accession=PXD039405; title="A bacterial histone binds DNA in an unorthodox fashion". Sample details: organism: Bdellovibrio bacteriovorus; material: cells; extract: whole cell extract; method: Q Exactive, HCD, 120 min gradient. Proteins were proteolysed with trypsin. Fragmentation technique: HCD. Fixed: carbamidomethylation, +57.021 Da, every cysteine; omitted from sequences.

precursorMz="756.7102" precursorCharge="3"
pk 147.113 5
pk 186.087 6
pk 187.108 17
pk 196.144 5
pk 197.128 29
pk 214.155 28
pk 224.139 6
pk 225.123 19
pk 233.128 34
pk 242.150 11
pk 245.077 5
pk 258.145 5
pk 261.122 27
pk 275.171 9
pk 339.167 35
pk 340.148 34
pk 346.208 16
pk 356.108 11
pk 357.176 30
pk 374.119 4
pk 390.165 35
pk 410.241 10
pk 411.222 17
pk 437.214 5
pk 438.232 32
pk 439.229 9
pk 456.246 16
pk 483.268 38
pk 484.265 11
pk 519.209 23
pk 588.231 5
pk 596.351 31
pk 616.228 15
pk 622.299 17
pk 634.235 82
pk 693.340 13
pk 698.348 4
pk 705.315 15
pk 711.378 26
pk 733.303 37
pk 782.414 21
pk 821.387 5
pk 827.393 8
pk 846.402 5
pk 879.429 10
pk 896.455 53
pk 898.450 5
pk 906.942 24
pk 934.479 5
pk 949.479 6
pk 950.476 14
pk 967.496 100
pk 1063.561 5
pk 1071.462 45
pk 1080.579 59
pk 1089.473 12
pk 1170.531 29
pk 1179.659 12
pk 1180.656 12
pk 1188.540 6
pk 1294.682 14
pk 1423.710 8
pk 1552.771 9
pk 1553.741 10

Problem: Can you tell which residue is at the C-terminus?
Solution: K, lysine.

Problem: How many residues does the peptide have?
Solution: Its length is 20 residues.

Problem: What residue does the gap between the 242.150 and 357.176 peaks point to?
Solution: Taking the difference yields 115.026, in agreement with aspartate (D), residue mass 115.027.

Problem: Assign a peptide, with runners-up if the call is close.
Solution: QLDVPYEEDVIANADIHAQK
P(correct): 0.99

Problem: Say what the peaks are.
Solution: 967.496 [y9], 634.235 [internal PYEED], 1080.579 [y10], 896.455 [y8], 1071.462 [b9-H2O], 483.268 [y4], 733.303 [internal PYEEDV], 339.167 [b3-H2O], 390.165 [internal PYE], 340.148 [b3-NH3], 233.128 [internal PY-CO], 438.232 [b4-H2O], 596.351 [y5], 357.176 [b3], 197.128 [internal VP], 1170.531 [b10-H2O], 214.155 [a2], 261.122 [internal PY], 711.378 [y6], 906.942 [y16^2+], 519.209 [internal PYEE], 782.414 [y7], 225.123 [b2-NH3], 346.208 [y3], 456.246 [b4], 1294.682 [y12], 950.476 [y9-NH3], 1089.473 [b9], 356.108 [internal EED-H2O], 242.150 [b2], 879.429 [y8-NH3], 275.171 [y2], 1552.771 [y14], 1423.710 [y13], 827.393 [b7-H2O], 224.139 [b2-H2O], 949.479 [y9-H2O], 1188.540 [b10], 186.087 [internal AN], 1063.561 [y10-NH3], 437.214 [internal ADIH], 245.077 [internal ED], 147.113 [y1], 258.145 [y2-NH3], 374.119 [internal EED], 698.348 [b6-H2O]

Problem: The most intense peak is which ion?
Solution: It is y9 at m/z 967.496: the last 9 residues (ANADIHAQK), charge 1+.

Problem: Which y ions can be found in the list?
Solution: y1, y2, y3, y4, y5, y6, y7, y8, y9, y10, y12, y13, y14 and y16.

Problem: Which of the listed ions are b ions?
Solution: b2, b3, b4, b9 and b10.